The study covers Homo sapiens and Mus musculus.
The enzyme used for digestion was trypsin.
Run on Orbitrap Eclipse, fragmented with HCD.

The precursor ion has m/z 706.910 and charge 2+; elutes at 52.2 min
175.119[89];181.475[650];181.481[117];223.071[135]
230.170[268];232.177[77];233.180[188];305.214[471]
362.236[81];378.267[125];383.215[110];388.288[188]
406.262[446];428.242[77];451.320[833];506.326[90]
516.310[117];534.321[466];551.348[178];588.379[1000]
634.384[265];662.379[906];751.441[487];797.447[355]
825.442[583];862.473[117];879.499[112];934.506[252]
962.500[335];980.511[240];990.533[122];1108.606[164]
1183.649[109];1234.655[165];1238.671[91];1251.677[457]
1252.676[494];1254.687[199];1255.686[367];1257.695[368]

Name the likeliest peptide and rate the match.
(tmtpro)-GQTAYHK(tmtpro)
Assignment confidence: probable, 85%

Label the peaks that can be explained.
305.214 (intact tag), 362.236 (b1), 451.320 (y1), 588.379 (y2), 634.384 (a4), 662.379 (b4), 751.441 (y3), 797.447 (a5), 825.442 (b5), 934.506 (a6), 962.500 (b6)